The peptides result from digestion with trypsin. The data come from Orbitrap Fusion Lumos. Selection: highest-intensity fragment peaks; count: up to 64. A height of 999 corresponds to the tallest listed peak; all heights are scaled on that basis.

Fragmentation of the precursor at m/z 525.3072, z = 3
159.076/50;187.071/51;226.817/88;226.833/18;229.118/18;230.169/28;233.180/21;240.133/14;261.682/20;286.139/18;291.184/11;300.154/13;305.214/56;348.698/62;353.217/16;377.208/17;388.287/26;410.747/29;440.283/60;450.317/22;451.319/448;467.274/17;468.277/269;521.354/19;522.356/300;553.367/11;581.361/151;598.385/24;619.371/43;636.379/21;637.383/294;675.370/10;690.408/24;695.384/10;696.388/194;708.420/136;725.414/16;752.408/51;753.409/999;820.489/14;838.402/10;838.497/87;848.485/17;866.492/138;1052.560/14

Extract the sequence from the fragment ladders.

Precursor neutral mass is 1572.900 Da (m/z 525.3072, charge state 3+).

Start at 19.018 (water plus a proton) and follow the y series from the C-terminus:
y1 451.319: +432.301 = K(+304.21)
y2 522.356: +71.037 = A
y3 637.383: +115.027 = D
y4 708.420: +71.037 = A
How far from the last y ion to MH+? 865.49 = a gap of unknown composition

Series: b; read from: N-terminus; start: a proton (1.007):
b1 468.277: +467.270 = Y with the terminal +304.21
b2 581.361: +113.084 = L/I
b3 696.388: +115.027 = D
b4 753.409: +57.021 = G
b5 866.492: +113.083 = L/I
b(n) 1052.560: +186.068 = a gap that fits W, or A + D, or E + G (order open)
(MH+ - H2O) less the final b ion: 503.34 = a gap that fits A + K(+304.21) (order open)

The matching sequence is [TMTpro]-YLDGLADAK[TMTpro], which has a calculated mass of 1572.901 Da. Note that the steps do not separate L from I.

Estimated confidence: near certain
Peak annotations: [(159.076, "internal-AD-CO"), (187.071, "internal-AD"), (229.118, "internal-LD"), (261.682, "y2++"), (286.139, "internal-LDG"), (300.154, "internal-LAD"), (305.214, "tag ion"), (440.283, "a1"), (451.319, "y1"), (468.277, "b1"), (522.356, "y2"), (553.367, "a2"), (581.361, "b2"), (619.371, "y3-H2O"), (637.383, "y3"), (690.408, "y4-H2O"), (696.388, "b3"), (708.420, "y4"), (725.414, "a4"), (753.409, "b4"), (838.497, "a5"), (848.485, "b5-H2O"), (866.492, "b5"), (1052.560, "b7")]